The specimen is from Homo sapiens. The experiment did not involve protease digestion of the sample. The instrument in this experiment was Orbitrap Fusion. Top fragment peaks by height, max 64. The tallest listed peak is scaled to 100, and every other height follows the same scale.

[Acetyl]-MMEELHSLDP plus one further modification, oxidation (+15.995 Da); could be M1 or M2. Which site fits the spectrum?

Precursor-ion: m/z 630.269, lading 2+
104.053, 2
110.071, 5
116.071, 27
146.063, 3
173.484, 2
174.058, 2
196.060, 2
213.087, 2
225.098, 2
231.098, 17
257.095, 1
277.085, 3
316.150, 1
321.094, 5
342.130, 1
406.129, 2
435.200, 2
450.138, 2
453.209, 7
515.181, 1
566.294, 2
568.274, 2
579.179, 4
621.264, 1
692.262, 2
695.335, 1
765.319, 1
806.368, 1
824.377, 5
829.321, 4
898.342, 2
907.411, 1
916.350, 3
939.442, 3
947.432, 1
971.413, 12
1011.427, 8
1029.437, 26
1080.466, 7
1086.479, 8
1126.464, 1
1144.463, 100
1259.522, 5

The observation of b1 at 174.058 and y9 at 1086.479 is consistent with M2 and inconsistent with M1. M2 is the modified position, so the peptide reads [Acetyl]-MM[Oxidation]EELHSLDP.

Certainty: 98%
Peaks accounted for:
imm. M	104.05
imm. H	110.07
y1	116.07
a1	146.06
b1	174.06
y2-H2O	213.09
int. HS	225.10
y2	231.10
b2-CH4SO	257.10
int. M[Oxidation]E	277.09
int. SLD	316.15
b2	321.09
int. M[Oxidation]EE	406.13
b3	450.14
int. HSLD	453.21
b4-CH4SO	515.18
y5	568.27
b4	579.18
prec-H2O(2+)	621.26
b5	692.26
b6-CH4SO	765.32
b6	829.32
b7-H2O	898.34
b7	916.35
y8	939.44
b8-H2O	1011.43
b8	1029.44
b9-CH4SO	1080.47
y9	1086.48
b9-H2O	1126.46
b9	1144.46
prec	1259.52